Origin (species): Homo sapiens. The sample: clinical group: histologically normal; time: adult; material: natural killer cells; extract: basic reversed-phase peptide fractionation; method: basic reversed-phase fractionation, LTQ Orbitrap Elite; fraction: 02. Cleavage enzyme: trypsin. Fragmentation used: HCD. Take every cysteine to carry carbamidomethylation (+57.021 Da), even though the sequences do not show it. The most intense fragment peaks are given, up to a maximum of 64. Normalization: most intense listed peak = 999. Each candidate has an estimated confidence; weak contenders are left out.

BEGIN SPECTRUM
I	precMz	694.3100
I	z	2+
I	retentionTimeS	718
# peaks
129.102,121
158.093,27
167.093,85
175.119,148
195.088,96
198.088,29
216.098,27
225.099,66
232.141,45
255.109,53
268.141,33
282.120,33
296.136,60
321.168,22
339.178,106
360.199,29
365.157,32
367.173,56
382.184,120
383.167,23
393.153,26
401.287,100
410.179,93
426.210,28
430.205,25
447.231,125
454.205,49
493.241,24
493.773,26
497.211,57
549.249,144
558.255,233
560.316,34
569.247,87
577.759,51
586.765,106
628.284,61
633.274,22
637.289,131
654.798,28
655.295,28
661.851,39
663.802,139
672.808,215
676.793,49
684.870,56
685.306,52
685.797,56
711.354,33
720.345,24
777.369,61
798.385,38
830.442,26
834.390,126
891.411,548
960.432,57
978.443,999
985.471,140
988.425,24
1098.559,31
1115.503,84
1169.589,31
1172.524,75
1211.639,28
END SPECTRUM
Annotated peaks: y1-NH3 158.093, internal GH-CO 167.093, y1 175.119, internal GH 195.088, b2-H2O 198.088, b2 216.098, internal HS 225.099, y2 232.141, b3-H2O 255.109, internal GHS 282.120, internal TGH 296.136, y3 360.199, a4 382.184, internal TGHS 383.167, b4 410.179, y4-NH3 430.205, y4 447.231, b5 497.211, y11-H2O^2 549.249, y11^2 558.255, y5 560.316, y12-H2O^2 577.759, y12^2 586.765, y13-H2O^2 628.284, y13^2 637.289, prec-H2O^2 685.306, prec-NH3^2 685.797, y6 720.345, y7 777.369, y8 834.390, y9 891.411, y10-H2O 960.432, y10 978.443, y11 1115.503, y12 1172.524
Likeliest peptide: [Carbamyl]-ATGHSGGGCISQGR
Certainty: near certain, 99%
Formula: C52H86N22O21S
Monoisotopic mass: 1386.6059 Da
Error: -0.3 ppm
Bonds covered: 13 of 13
Source protein: Ketosamine-3-kinase (FN3KRP, Q9HA64)
Species: Homo sapiens
Measured neutral mass: 1386.605 Da
Order not shown by the fragments: none